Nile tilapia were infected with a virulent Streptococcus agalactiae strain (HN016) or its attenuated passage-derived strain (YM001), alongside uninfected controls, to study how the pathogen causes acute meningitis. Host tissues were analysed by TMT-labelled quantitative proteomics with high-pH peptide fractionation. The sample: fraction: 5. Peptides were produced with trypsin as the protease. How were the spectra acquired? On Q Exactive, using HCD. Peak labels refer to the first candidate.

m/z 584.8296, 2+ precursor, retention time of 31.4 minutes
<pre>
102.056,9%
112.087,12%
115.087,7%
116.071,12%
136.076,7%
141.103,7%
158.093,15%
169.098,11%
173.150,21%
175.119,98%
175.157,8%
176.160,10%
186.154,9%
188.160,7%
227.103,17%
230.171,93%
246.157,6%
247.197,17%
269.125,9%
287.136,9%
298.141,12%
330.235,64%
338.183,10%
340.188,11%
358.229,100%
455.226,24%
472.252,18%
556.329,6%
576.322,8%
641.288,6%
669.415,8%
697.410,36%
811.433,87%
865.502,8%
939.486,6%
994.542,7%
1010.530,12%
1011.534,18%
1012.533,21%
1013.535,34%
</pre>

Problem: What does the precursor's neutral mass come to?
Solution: The value is 1167.645 Da, the product of (m/z − 1.00728) and 2.

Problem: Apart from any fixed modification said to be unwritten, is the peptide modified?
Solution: Yes. The peptide carries the following: a TMT 6/10/11-plex tag on the N-terminus.

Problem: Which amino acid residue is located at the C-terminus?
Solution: Arginine (R).

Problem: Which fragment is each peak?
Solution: 102.056 is immonium E, 112.087 is immonium R-17, 141.103 is internal PA-28, 158.093 is y1-17, 169.098 is internal PA, 175.119 is y1, 227.103 is internal PE, 230.171 is intact tag, 287.136 is y2-17, 298.141 is internal PAE, 330.235 is a1, 340.188 is internal PEL, 358.229 is b1, 455.226 is y4-17, 472.252 is y4, 556.329 is a3, 576.322 is prec-17^2, 669.415 is a4, 697.410 is b4, 811.433 is y7, 865.502 is b6, 994.542 is b7

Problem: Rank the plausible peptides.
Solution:
* [TMT6plex]-QPELPAER: 0.90

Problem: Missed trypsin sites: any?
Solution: Count: 0.

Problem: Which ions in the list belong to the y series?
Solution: y1, y4 and y7.